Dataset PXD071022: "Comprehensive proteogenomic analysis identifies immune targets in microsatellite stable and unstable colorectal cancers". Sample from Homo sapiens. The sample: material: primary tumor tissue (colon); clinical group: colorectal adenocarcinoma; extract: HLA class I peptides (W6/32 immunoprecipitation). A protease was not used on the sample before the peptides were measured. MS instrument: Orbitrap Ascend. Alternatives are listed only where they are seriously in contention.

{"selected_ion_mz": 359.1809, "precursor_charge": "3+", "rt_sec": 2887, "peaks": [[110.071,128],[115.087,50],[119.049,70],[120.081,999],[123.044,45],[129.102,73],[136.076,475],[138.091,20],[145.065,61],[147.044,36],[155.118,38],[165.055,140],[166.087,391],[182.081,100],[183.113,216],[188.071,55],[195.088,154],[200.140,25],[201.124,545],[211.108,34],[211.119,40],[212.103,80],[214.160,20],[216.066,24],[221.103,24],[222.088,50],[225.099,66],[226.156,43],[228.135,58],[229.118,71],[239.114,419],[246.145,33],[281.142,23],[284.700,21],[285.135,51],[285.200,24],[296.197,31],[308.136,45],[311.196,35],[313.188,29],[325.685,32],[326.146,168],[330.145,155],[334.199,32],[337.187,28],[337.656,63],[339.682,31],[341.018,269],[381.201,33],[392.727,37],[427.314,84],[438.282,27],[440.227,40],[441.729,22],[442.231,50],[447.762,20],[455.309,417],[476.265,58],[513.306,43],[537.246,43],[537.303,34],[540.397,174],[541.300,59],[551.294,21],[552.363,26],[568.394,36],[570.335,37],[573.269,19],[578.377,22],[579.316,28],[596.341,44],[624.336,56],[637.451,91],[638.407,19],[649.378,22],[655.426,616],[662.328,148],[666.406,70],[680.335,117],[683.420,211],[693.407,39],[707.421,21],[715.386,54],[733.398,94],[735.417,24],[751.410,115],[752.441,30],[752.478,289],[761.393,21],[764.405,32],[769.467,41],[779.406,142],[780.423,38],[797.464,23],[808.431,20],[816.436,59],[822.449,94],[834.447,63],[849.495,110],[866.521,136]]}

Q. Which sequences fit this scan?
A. THSPKEVMF
Estimated confidence: confident
Other contenders: none found

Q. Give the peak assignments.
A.
m/z 120.081: imm. F
m/z 239.114: b(2)
m/z 166.087: y(1)
m/z 326.146: b(3)
m/z 662.328: b(6)-H2O
m/z 779.406: b(7)
m/z 110.071: imm. H
m/z 680.335: b(6)
m/z 751.410: a(7)
m/z 212.103: b(4)++
m/z 442.231: int. SPKE
m/z 308.136: b(3)-H2O
m/z 211.119: a(2)
m/z 381.201: b(7)-H2O++
m/z 313.188: int. SPK
m/z 221.103: b(2)-H2O
m/z 551.294: b(5)
m/z 761.393: b(7)-H2O

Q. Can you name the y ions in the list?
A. y1.

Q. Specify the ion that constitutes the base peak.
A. The identity of the m/z 120.081 peak is imm. F: the immonium ion of phenylalanine.

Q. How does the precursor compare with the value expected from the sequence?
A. The calculated value is m/z 359.1795, and the resulting error is +3.8 ppm.